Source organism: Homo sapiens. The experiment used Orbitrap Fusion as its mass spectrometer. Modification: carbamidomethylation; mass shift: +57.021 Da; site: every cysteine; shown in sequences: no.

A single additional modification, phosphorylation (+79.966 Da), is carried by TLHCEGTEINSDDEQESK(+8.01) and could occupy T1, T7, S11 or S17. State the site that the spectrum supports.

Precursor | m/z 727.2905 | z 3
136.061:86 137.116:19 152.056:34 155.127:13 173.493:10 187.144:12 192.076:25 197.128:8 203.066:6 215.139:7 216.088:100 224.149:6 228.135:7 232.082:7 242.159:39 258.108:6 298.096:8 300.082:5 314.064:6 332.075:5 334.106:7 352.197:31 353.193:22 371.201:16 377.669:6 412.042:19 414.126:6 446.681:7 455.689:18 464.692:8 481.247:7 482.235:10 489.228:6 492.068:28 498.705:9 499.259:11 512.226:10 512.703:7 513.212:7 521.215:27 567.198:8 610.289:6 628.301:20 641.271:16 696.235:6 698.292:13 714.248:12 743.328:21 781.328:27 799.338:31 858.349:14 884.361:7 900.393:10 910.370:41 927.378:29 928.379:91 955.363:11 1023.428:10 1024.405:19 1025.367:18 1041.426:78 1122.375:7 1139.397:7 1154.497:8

Localization to S11 is in line with b7 at 799.338 and y9 at 1139.397; localization to T7 is not. When tested against y2 at 242.159, y5 at 628.301 and y6 at 743.328, the placement at S11 holds and the placement at S17 does not. Supporting ion data: b3 at 352.197, b5 at 641.271 and b7 at 799.338. Fit: S11, not T1. Site: S11. Peptide: TLHCEGTEINS(+79.97)DDEQESK(+8.01).

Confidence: high, 99%
Fragment matches: 137.116 y1-H2O | 155.127 y1 | 187.144 a2 | 197.128 b2-H2O | 215.139 b2 | 224.149 y2-H2O | 228.135 internal IN | 242.159 y2 | 258.108 internal EQ | 298.096 internal HC | 352.197 b3 | 353.193 y3-H2O | 371.201 y3 | 455.689 b8-H2O++ | 464.692 b8++ | 481.247 y4-H2O | 482.235 y4-NH3 | 499.259 y4 | 512.226 b4 | 521.215 y9-H3PO4++ | 610.289 y5-H2O | 628.301 y5 | 641.271 b5 | 698.292 b6 | 743.328 y6 | 781.328 b7-H2O | 799.338 b7 | 858.349 y7 | 900.393 a8 | 910.370 b8-H2O | 927.378 y8-H3PO4 | 928.379 b8 | 1122.375 y9-NH3 | 1139.397 y9 | 1154.497 y10-H3PO4